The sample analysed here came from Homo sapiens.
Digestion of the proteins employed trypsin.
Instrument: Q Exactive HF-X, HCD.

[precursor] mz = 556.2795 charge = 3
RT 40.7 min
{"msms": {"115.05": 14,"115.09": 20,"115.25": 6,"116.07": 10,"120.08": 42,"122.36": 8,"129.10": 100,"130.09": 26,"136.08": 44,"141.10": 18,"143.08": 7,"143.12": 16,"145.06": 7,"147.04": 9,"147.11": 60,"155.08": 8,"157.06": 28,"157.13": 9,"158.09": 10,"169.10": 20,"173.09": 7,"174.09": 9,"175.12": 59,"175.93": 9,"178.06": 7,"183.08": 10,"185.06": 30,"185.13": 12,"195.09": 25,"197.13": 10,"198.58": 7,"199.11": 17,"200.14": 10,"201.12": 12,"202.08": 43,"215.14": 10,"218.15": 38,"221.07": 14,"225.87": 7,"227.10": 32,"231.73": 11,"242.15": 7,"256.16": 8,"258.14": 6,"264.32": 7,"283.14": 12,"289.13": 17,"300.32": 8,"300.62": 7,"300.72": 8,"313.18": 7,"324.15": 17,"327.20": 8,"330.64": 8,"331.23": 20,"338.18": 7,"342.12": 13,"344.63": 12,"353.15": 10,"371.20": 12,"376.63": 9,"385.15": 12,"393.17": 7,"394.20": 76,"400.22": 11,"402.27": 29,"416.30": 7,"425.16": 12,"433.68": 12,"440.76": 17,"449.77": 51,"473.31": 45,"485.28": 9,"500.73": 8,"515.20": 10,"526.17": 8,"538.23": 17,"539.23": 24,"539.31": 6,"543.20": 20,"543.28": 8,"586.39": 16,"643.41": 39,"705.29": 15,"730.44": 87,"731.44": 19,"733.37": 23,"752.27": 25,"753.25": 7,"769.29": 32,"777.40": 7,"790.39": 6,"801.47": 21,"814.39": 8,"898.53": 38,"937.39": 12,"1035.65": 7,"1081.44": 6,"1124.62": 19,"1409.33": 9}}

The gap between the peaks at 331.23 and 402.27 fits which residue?
The gap amounts to 71.04; the matching residue is alanine (A) at residue mass 71.04.

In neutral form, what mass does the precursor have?
M = (m/z − 1.00728) × 3 = 1665.817 Da.

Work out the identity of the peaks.
internal AA-CO	115.09
y1-H2O	129.10
y1-NH3	130.09
internal PA-CO	141.10
internal AA	143.08
internal SG	145.06
y1	147.11
internal LA-CO	157.13
internal PA	169.10
a2	174.09
b2-NH3	185.06
internal LA	185.13
internal GH	195.09
internal PE-CO	199.11
y2-H2O	200.14
y2-NH3	201.12
b2	202.08
y2	218.15
internal PE	227.10
internal GLA	242.15
internal LAA	256.16
internal SGL	258.14
internal GLAA	313.18
internal PEP	324.15
y3	331.23
internal M[+15.9949]GH	342.12
b7-NH3 2+	376.63
b7 2+	385.15
y4	402.27
b8-NH3 2+	425.16
b8 2+	433.68
y10-H2O 2+	440.76
y10 2+	449.77
y5	473.31
a5	515.20
b5-NH3	526.17
b5	543.20
y6	586.39
y7	643.41
b7-CH4SO	705.29
y8	730.44
y15 2+	733.37
b7-NH3	752.27
b7	769.29
y16 2+	790.39
y9	801.47
y10	898.53
b9	937.39
b11	1081.44
y12	1124.62

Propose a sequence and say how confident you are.
1. SNM[+15.9949]GHPEPASGLAALAK [0.99]